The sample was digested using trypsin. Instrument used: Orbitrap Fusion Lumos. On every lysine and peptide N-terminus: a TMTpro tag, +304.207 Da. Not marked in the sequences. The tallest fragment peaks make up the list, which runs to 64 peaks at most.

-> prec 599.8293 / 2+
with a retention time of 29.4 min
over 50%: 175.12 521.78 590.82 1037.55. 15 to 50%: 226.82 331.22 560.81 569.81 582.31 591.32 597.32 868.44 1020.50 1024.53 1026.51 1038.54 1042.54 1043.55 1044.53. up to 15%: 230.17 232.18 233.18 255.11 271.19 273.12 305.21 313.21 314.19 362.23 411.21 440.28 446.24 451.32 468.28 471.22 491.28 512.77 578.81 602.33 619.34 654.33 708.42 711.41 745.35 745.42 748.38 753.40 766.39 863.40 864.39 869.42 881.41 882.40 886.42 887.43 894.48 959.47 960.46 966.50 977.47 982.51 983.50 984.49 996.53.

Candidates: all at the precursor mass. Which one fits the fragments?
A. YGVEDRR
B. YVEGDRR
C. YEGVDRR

C, peptide YEGVDRR. Matched b and y ions stand at 8 for A, 8 for B and 10 for C.

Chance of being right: 98%
Matched peaks:
175.12 y1
305.21 tag ion
313.21 y2-H2O
314.19 y2-NH3
331.22 y2
440.28 a1
468.28 b1
512.77 b6(2+)
590.82 precursor-H2O(2+)
591.32 precursor-NH3(2+)
597.32 b2
602.33 y5
654.33 b3
753.40 b4
868.44 b5
1024.53 b6